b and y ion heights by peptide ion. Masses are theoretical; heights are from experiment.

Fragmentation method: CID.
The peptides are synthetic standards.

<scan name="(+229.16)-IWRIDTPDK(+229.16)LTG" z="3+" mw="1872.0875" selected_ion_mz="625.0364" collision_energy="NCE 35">
<mz>343.2543 399.7630 430.2580 457.2765 480.7818 507.8003 529.3336 594.8373 613.8402 647.4290 762.4559 765.9275 849.0112 859.5087 913.5457 960.5563</mz>
<i>9.0 1.0 1.0 100.0 2.0 6.0 3.0 7.0 21.0 17.0 2.0 3.0 4.0 30.0 2.0 23.0</i>
<ann>"b1" "b4++" "y6++" "b5++" "y7++" "b6++" "b2" "y9++" "b8++" "y4" "y5" "y11++" "b10++" "y6" "b5" "y7"</ann>
</scan>

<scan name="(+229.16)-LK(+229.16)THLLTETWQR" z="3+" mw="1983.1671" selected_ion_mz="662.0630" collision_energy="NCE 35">
<mz>303.1775 343.2543 350.7597 401.2836 469.8130 489.2568 523.7851 526.3550 582.8971 590.3045 592.3146 633.4209 642.8384 697.9422 700.5121 719.3471 748.4661 801.5599 820.3948 821.4673 841.5057 905.5350 933.4789 938.6188 1046.5629 1164.7869 1183.6218 1284.6696</mz>
<i>1.8 5.3 7.0 8.8 100.0 8.8 3.5 77.2 63.1 33.3 10.5 21.1 42.1 40.4 5.3 10.5 17.5 3.5 36.8 31.6 7.0 40.4 49.1 3.5 26.3 3.5 5.3 3.5</i>
<ann>"y2" "b1" "b2++" "b3++" "b4++" "y3" "y8++" "b5++" "b6++" "y4" "y9++" "b7++" "y10++" "b8++" "b2" "y5" "b9++" "b3" "y6" "y11++" "b10++" "b11++" "y7" "b4" "y8" "b6" "y9" "y10"</ann>
</scan>

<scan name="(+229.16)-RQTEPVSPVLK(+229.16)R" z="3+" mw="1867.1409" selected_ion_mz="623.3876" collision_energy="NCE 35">
<mz>175.1190 266.6920 308.1924 323.2341 372.7137 386.2713 421.2401 464.8107 470.7743 514.3299 532.3768 562.8167 612.3509 615.3776 627.3926 645.4609 668.8929 677.9164 741.9457 744.5293 841.5821 847.5219 928.6141 940.5413 1027.5734 1124.6261 1336.7786 1354.8256</mz>
<i>2.1 11.7 2.1 1.1 12.8 12.8 26.6 2.1 11.7 20.2 4.3 100.0 29.8 22.3 3.2 6.4 7.4 9.6 14.9 38.3 14.9 67.0 8.5 6.4 5.3 6.4 1.1 1.1</i>
<ann>"y1" "y2++" "b3++" "y3++" "b4++" "b1" "b5++" "y6++" "b6++" "b2" "y2" "b8++" "b9++" "b3" "y9++" "y3" "b10++" "y10++" "y11++" "y4" "y5" "b11++" "y6" "b6" "b7" "b8" "b10" "y10"</ann>
</scan>

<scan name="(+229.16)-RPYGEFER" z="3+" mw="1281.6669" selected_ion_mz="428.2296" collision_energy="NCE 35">
<mz>175.1190 193.6393 226.1186 304.1616 323.6974 352.2081 386.2713 416.7294 449.2087 451.2299 490.2636 554.7849 580.2725 637.2940 800.3574 897.4101</mz>
<i>19.0 4.0 2.0 3.0 1.0 3.0 3.0 20.0 4.0 17.0 23.0 100.0 6.0 14.0 1.0 2.0</i>
<ann>"y1" "b1++" "y3++" "y2" "b3++" "b4++" "b1" "b5++" "y7++" "y3" "b6++" "b7++" "y4" "y5" "y6" "y7"</ann>
</scan>

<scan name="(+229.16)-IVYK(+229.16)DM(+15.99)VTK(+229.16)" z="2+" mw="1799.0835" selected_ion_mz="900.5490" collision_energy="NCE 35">
<mz>343.2543 376.2757 442.3227 477.3234 539.3391 576.3918 598.3597 605.3860 612.8568 679.8914 712.9148 723.4272 729.4255 838.4542 962.6439 1077.6709 1195.7120 1224.7063 1323.7747 1358.7754 1424.8224 1457.8438</mz>
<i>9.0 33.0 12.0 16.0 16.0 9.0 3.0 10.0 2.0 10.0 8.0 51.0 20.0 26.0 13.0 100.0 8.0 2.0 9.0 11.0 14.0 10.0</i>
<ann>"b1" "y1" "b2" "y2" "b5++" "y3" "y6++" "b3" "b6++" "y7++" "b8++" "y4" "y8++" "y5" "b4" "b5" "y6" "b6" "b7" "y7" "b8" "y8"</ann>
</scan>

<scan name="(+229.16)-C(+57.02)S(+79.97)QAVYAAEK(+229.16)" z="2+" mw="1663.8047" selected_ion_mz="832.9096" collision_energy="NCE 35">
<mz>376.2757 390.2009 490.7843 505.3183 557.1992 576.3555 638.3128 647.3926 685.2578 756.2949 810.4559 855.3633 909.5243 980.5614 1018.4266 1089.4637 1108.6200 1160.5009 1275.6184 1289.5435</mz>
<i>38.0 22.0 1.0 24.0 10.0 36.0 1.0 50.0 6.0 36.0 100.0 46.0 41.0 44.0 28.0 18.0 65.0 14.0 7.0 24.0</i>
<ann>"y1" "b1" "y7++" "y2" "b2" "y3" "y9++" "y4" "b3" "b4" "y5" "b5" "y6" "y7" "b6" "b7" "y8" "b8" "y9" "b9"</ann>
</scan>